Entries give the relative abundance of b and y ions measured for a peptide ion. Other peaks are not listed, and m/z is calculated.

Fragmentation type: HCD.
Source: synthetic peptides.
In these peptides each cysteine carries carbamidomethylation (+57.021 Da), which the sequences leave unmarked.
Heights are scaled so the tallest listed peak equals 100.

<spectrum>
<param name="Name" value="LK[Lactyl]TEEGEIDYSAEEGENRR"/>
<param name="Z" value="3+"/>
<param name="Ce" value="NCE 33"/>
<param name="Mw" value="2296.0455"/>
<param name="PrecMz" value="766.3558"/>
<masses>175.119 314.207 316.167 415.255 445.263 524.244 605.776 631.327 663.289 673.340 719.831 760.370 784.353 812.864 877.385 941.906 972.488 983.924 992.430 1092.488 1210.545</masses>
<heights>15 25 2 4 4 2 48 5 4 2 8 5 3 28 21 26 3 8 100 6 3</heights>
<ion>"y1" "b2" "y5++" "b3" "y3" "y9++" "y10++" "y5" "y11++" "b5" "y12++" "y6" "y13++" "y14++" "y15++" "y16++" "b8" "b17++" "y17++" "y18++" "y10"</ion>
</spectrum>

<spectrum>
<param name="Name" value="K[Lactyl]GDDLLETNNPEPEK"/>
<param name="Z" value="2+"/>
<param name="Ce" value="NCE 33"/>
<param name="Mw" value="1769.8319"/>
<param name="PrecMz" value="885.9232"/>
<masses>147.113 258.145 276.155 373.172 373.208 488.199 599.304 601.283 713.346 714.367 928.437 1057.480 1058.500 1170.564 1172.543</masses>
<heights>33 35 14 42 100 42 30 10 10 18 32 32 64 27 25</heights>
<ion>"y1" "b2" "y2" "b3" "y3" "b4" "y5" "b5" "y6" "b6" "y8" "y9" "b9" "y10" "b10"</ion>
</spectrum>

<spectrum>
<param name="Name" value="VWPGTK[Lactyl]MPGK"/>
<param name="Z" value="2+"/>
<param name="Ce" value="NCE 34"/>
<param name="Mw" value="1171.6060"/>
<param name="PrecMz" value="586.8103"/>
<masses>147.113 204.134 286.155 301.187 367.199 432.228 444.236 632.344 733.391 790.413 887.466</masses>
<heights>19 12 28 43 3 15 100 3 7 27 90</heights>
<ion>"y1" "y2" "b2" "y3" "y6++" "y4" "y8++" "y5" "y6" "y7" "y8"</ion>
</spectrum>

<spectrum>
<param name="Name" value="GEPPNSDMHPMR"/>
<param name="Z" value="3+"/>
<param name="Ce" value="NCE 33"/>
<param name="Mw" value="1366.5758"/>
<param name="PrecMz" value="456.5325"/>
<masses>175.119 187.071 202.110 270.639 284.124 306.159 336.159 393.673 403.212 437.189 494.210 495.220 540.271 542.737 582.252 591.263 671.312 786.339 873.371 987.414 1084.466</masses>
<heights>28 18 8 7 1 5 13 2 100 10 16 4 21 56 2 24 22 10 27 31 19</heights>
<ion>"y1" "b2" "y3++" "y4++" "b3" "y2" "y5++" "y6++" "y3" "y7++" "y8++" "b5" "y4" "y9++" "b6" "y10++" "y5" "y6" "y7" "y8" "y9"</ion>
</spectrum>

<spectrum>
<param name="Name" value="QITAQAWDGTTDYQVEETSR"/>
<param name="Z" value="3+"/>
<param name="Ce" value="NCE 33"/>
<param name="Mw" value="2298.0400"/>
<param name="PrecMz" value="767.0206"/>
<masses>175.119 242.150 262.151 343.198 363.199 414.235 492.241 542.293 613.330 621.284 720.352 799.410 848.411 914.437 971.458 1011.474 1126.501 1227.549 1288.580 1328.596 1385.618 1500.645</masses>
<heights>25 16 15 7 24 11 40 9 17 100 92 9 58 4 4 48 43 36 5 4 17 12</heights>
<ion>"y1" "b2" "y2" "b3" "y3" "b4" "y4" "b5" "b6" "y5" "y6" "b7" "y7" "b8" "b9" "y8" "y9" "y10" "b12" "y11" "y12" "y13"</ion>
</spectrum>

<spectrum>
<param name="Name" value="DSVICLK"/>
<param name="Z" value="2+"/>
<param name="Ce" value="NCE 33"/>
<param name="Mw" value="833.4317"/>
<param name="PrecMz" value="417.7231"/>
<masses>147.113 203.066 260.197 302.135 420.228 533.312 632.380</masses>
<heights>100 17 54 2 56 68 20</heights>
<ion>"y1" "b2" "y2" "b3" "y3" "y4" "y5"</ion>
</spectrum>

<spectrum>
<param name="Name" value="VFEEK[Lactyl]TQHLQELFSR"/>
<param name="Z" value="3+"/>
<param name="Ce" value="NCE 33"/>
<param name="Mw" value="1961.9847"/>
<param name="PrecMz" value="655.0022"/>
<masses>175.119 247.144 262.151 326.177 353.176 376.187 409.219 505.229 515.277 522.303 579.307 629.831 651.346 729.889 779.405 794.410 851.428 858.931 892.489 932.465 1029.548 1157.606 1258.654</masses>
<heights>48 62 28 20 3 8 45 5 32 34 6 47 49 62 84 60 15 87 94 55 100 39 47</heights>
<ion>"y1" "b2" "y2" "y5++" "b5++" "b3" "y3" "b4" "y8++" "y4" "y9++" "y10++" "y5" "y11++" "y6" "y12++" "b13++" "y13++" "y7" "y14++" "y8" "y9" "y10"</ion>
</spectrum>

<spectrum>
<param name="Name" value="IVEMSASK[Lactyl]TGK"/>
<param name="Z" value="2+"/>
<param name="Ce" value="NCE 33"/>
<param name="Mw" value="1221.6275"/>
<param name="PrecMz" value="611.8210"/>
<masses>147.113 204.134 213.160 305.182 342.202 663.367 750.399 881.440 1010.482 1109.551</masses>
<heights>5 6 54 19 19 19 59 50 100 21</heights>
<ion>"y1" "y2" "b2" "y3" "b3" "y6" "y7" "y8" "y9" "y10"</ion>
</spectrum>

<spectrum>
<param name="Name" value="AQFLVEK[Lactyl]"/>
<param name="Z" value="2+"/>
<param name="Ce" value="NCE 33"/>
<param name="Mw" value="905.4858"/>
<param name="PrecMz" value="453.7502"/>
<masses>200.103 347.171 348.177 447.245 560.329 707.397 835.456</masses>
<heights>90 11 100 64 36 79 5</heights>
<ion>"b2" "b3" "y2" "y3" "y4" "y5" "y6"</ion>
</spectrum>

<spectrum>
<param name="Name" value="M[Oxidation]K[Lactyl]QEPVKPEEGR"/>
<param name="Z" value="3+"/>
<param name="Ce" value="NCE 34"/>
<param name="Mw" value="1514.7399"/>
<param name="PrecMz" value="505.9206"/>
<masses>175.119 181.095 232.140 294.143 348.159 358.190 361.183 456.251 476.217 490.226 520.772 584.801 587.278 605.260 684.859 715.373 814.442 911.495</masses>
<heights>56 2 12 18 10 9 11 28 10 9 4 10 100 12 7 18 5 13</heights>
<ion>"y1" "y3++" "y2" "y5++" "b2" "y6++" "y3" "y8++" "b3" "y4" "y9++" "y10++" "y5" "b4" "y11++" "y6" "y7" "y8"</ion>
</spectrum>